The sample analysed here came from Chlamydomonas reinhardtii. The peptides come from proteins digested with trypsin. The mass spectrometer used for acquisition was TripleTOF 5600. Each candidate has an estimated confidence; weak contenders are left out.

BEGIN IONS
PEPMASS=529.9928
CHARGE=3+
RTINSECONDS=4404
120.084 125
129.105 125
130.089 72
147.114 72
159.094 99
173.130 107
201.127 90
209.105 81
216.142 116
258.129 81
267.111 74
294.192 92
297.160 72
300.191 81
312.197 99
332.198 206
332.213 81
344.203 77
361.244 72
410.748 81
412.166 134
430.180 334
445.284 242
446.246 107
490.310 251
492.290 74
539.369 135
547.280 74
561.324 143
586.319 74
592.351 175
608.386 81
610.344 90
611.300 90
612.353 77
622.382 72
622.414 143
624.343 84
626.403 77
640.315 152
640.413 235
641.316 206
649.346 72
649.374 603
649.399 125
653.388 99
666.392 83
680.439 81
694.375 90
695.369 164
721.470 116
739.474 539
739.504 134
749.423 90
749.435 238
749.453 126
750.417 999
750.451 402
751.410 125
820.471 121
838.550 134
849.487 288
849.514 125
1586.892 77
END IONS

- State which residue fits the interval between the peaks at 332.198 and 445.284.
  The residue matching the gap of 113.086 is leucine or isoleucine (L/I), residue mass 113.084.

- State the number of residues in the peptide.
  Its length is 16 residues.

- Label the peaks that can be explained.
  y8 750.417
y7 649.374
b7 739.474
y9 849.487
y5 445.284
b6 640.413
y4 332.198
y6 592.351
b5 539.369
b8 838.550
immonium F 120.084
b7-18 721.470
b3-17 312.197
y1-17 130.089
y1 147.114
b7-18(2+) 361.244
b6-18 622.382

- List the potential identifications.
  #1 SKIPITVVTGFLGAGK - near certain

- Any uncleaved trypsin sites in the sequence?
  Count: 1. Location: after K2.